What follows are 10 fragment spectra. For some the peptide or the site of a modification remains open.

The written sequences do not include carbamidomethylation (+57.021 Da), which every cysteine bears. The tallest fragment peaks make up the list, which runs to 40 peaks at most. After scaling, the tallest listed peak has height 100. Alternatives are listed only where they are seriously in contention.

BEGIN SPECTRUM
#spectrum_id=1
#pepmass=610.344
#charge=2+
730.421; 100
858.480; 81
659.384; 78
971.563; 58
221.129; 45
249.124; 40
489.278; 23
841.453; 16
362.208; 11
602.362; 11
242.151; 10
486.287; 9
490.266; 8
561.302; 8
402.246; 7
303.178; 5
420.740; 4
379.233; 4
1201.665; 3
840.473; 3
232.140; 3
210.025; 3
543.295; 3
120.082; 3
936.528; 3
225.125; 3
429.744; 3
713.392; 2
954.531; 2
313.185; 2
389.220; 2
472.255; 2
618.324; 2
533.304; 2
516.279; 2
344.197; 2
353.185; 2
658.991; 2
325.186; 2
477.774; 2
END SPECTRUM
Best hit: TFLQAGLSVAGR
Reliability: high
Lower-ranked matches: none
Intensity explained: 96%
What each peak is:
m/z 232.140: y2
m/z 303.178: y3
m/z 402.246: y4
m/z 489.278: y5
m/z 602.362: y6
m/z 659.384: y7
m/z 730.421: y8
m/z 858.480: y9
m/z 429.744: y9++
m/z 971.563: y10
m/z 486.287: y10++
m/z 249.124: b2
m/z 362.208: b3
m/z 490.266: b4
m/z 561.302: b5
m/z 618.324: b6
m/z 840.473: y9-H2O
m/z 841.453: y9-NH3
m/z 420.740: y9-H2O++
m/z 954.531: y10-NH3
m/z 477.774: y10-NH3++
m/z 344.197: b3-H2O
m/z 472.255: b4-H2O
m/z 543.295: b5-H2O
m/z 713.392: b7-H2O
m/z 221.129: a2
m/z 242.151: LQ internal
m/z 313.185: LQA internal
m/z 389.220: FLQ internal
m/z 120.082: immonium F

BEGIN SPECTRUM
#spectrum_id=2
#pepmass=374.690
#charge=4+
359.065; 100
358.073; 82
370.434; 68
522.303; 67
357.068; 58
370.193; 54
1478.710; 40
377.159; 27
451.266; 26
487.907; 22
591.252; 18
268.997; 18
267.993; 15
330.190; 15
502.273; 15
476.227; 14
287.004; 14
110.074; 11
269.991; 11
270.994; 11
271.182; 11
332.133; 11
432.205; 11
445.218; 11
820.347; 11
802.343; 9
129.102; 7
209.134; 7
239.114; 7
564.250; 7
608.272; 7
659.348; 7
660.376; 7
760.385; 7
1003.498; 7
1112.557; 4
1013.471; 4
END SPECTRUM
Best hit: QQHVDQTHAYIR
Reliability: fairly high
Lower-ranked matches: none
Intensity explained: 42%
What each peak is:
m/z 451.266: y3
m/z 522.303: y4
m/z 330.190: y5++
m/z 1003.498: y8
m/z 608.272: b5
m/z 271.182: y2-NH3
m/z 239.114: b2-H2O
m/z 377.159: b3-NH3
m/z 476.227: b4-NH3
m/z 591.252: b5-NH3
m/z 820.347: b7-NH3
m/z 370.193: precursor-H2O++++
m/z 370.434: precursor-NH3++++
m/z 110.074: immonium H

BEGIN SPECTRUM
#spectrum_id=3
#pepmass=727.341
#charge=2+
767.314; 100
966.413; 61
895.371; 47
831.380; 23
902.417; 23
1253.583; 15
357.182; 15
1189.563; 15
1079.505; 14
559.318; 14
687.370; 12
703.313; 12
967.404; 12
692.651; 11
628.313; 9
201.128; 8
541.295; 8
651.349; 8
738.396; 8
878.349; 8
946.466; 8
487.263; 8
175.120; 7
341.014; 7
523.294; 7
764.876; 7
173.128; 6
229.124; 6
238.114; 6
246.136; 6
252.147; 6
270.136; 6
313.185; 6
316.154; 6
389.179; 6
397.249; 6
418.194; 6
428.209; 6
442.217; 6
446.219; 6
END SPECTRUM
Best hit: VTSSLAQPCM[+15.9949]TSR
Reliability: high
Lower-ranked matches: none
Intensity explained: 69%
What each peak is:
m/z 175.120: y1
m/z 767.314: y6
m/z 895.371: y7
m/z 966.413: y8
m/z 1079.505: y9
m/z 1253.583: y11
m/z 201.128: b2
m/z 559.318: b6
m/z 687.370: b7
m/z 831.380: y7-CH4SO
m/z 878.349: y7-NH3
m/z 902.417: y8-CH4SO
m/z 1189.563: y11-CH4SO
m/z 357.182: b4-H2O
m/z 541.295: b6-H2O
m/z 173.128: a2

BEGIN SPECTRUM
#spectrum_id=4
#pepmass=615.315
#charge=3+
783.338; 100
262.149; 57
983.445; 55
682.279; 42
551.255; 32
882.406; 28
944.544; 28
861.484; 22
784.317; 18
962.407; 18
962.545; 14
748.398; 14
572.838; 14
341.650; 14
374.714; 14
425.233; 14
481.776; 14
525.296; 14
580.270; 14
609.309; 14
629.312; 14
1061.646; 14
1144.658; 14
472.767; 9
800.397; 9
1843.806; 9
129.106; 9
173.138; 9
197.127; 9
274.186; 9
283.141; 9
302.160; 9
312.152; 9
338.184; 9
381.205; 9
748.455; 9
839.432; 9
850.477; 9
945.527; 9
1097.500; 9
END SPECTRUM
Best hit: LQQHQLITVTMSSDSR
Reliability: fairly high
Lower-ranked matches: none
Intensity explained: 62%
What each peak is:
m/z 262.149: y2
m/z 682.279: y6
m/z 341.650: y6++
m/z 783.338: y7
m/z 882.406: y8
m/z 983.445: y9
m/z 748.398: b6
m/z 374.714: b6++
m/z 861.484: b7
m/z 962.545: b8
m/z 481.776: b8++
m/z 944.544: b8-H2O
m/z 945.527: b8-NH3
m/z 472.767: b8-H2O++
m/z 1144.658: b10-H2O
m/z 572.838: b10-H2O++
m/z 609.309: precursor-H2O+++

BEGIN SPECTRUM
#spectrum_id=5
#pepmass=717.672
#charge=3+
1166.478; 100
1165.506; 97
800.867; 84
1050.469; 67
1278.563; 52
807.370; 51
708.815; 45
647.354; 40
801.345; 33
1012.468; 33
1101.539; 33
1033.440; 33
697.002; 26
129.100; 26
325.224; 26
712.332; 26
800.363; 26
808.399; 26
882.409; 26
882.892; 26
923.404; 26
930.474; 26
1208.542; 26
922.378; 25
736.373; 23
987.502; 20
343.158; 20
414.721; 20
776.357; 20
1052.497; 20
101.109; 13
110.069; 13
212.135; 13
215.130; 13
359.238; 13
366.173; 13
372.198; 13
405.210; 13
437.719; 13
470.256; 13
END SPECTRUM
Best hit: KM[+15.9949]LYPSHLDQDCSSNIAR
Reliability: fairly high
Lower-ranked matches: none
Intensity explained: 40%
What each peak is:
m/z 359.238: y3
m/z 647.354: y6
m/z 807.370: y7
m/z 1050.469: y9
m/z 1165.506: y10
m/z 1278.563: y11
m/z 800.363: y14++
m/z 736.373: b6
m/z 1101.539: b9
m/z 1033.440: y9-NH3
m/z 325.224: b3-CH4SO
m/z 372.198: b3-NH3
m/z 101.109: a1
m/z 110.069: immonium H

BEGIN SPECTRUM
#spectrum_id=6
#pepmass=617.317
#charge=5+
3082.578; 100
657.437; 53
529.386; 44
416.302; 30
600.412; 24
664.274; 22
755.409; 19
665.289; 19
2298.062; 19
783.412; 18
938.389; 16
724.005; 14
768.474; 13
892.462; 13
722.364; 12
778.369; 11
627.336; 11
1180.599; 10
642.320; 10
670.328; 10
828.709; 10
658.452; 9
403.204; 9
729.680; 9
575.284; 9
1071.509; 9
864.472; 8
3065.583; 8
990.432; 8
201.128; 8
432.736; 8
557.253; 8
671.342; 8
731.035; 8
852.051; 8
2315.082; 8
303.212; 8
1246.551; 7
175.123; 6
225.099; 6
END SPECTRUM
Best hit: DYEIM[+15.9949]FHVSTMLPYTPNNKQQLLRK
Reliability: low
Lower-ranked matches: DYEIMFHVSTM[+15.9949]LPYTPNNKQQLLRK, low
Too few site-determining ions to place the modification firmly.
What each peak is (top candidate):
m/z 303.212: y2
m/z 416.302: y3
m/z 529.386: y4
m/z 657.437: y5
m/z 892.462: y22+++
m/z 2298.062: b19
m/z 852.051: b21+++
m/z 768.474: y6-NH3

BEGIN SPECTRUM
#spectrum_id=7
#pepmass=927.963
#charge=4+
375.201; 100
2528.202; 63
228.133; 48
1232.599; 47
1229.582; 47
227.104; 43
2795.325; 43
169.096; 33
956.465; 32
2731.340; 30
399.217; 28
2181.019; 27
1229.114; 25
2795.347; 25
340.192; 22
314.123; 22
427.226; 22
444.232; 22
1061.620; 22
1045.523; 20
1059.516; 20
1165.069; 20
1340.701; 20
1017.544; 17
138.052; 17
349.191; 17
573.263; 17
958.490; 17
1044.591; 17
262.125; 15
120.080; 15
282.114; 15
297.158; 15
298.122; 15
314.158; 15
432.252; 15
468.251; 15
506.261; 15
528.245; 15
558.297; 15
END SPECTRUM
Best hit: LNFLSPELPAVAEFSTSETM[+15.9949]GHSADRLAAAFAVSR
Reliability: low
Lower-ranked matches: none
What each peak is:
m/z 432.252: y4
m/z 1061.620: y10
m/z 2528.202: y24
m/z 2795.347: y27
m/z 1045.523: y30+++
m/z 228.133: b2
m/z 375.201: b3
m/z 2181.019: b20
m/z 1044.591: y10-NH3
m/z 2731.340: y27-CH4SO
m/z 558.297: b5-NH3
m/z 120.080: immonium F

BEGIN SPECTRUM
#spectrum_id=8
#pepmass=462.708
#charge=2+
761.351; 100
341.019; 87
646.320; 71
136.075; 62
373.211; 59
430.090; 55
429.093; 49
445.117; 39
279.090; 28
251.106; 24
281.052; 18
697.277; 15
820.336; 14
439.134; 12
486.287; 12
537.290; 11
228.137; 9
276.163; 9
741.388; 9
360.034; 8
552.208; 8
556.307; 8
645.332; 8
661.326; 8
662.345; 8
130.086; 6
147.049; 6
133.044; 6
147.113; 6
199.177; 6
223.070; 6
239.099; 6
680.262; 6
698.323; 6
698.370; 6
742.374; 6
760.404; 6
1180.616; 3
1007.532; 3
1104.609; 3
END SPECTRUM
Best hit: YDCIPEK
Reliability: low
Lower-ranked matches: YDCLPEK, low
Leucine and isoleucine cannot be told apart here.
What each peak is (top candidate):
m/z 147.113: y1
m/z 373.211: y3
m/z 486.287: y4
m/z 646.320: y5
m/z 761.351: y6
m/z 439.134: b3
m/z 552.208: b4
m/z 130.086: y1-NH3
m/z 251.106: a2
m/z 133.044: immonium C(cam)
m/z 136.075: immonium Y

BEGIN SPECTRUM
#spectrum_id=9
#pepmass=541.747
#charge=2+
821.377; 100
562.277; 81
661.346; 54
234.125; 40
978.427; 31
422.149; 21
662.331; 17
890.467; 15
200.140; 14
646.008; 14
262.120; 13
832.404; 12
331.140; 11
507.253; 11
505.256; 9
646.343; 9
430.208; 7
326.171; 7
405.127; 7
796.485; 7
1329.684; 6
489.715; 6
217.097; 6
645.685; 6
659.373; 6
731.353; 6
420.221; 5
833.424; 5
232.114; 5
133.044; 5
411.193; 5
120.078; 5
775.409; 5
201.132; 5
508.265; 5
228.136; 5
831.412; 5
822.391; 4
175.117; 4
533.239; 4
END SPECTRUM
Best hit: NFCVGGLCR
Reliability: high
Lower-ranked matches: none
Intensity explained: 60%
What each peak is:
m/z 175.117: y1
m/z 505.256: y4
m/z 562.277: y5
m/z 661.346: y6
m/z 821.377: y7
m/z 411.193: y7++
m/z 262.120: b2
m/z 422.149: b3
m/z 405.127: b3-NH3
m/z 234.125: a2
m/z 533.239: precursor-NH3++
m/z 228.136: GGL internal
m/z 133.044: immonium C(cam)

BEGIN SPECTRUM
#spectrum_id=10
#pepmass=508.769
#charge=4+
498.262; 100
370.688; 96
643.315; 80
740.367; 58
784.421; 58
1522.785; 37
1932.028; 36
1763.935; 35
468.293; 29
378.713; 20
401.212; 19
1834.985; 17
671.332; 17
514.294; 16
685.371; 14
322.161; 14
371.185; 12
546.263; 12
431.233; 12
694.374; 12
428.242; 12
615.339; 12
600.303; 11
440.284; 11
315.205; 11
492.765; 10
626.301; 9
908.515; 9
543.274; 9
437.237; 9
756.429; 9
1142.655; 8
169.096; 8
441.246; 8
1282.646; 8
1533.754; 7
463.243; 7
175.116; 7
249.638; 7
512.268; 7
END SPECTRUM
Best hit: RPTLPTNKHPSASM[+15.9949]PPER
Reliability: fairly high
Lower-ranked matches: none
Intensity explained: 30%
What each peak is:
m/z 175.116: y1
m/z 401.212: y3
m/z 498.262: y4
m/z 249.638: y4++
m/z 468.293: b4
m/z 908.515: b8
m/z 1142.655: b10
m/z 615.339: b11++
m/z 694.374: b13++
m/z 512.268: b14+++
m/z 514.294: b9-H2O++
m/z 685.371: b13-H2O++
m/z 492.765: precursor-CH4SO++++
m/z 441.246: PTNK internal

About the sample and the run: Organism: Sus scrofa domesticus. The study compares the proteome of fresh and frozen-thawed boar spermatozoa taken from the cauda epididymis and from the ejaculate of the same boars, which differ in how well they survive freezing. Four sperm sources (fresh and frozen-thawed, epididymal and ejaculated) were quantified by SWATH with three technical replicates each. Sperm pellets extracted in urea/thiourea/CHAPS buffer, cleaned by 1D SDS-PAGE, in-gel trypsin digestion; nanoLC C18 180 min gradient on TripleTOF 5600, data-dependent acquisition for the spectral library and SWATH for quantification. The enzyme used for digestion was trypsin. Instrument used: TripleTOF 5600.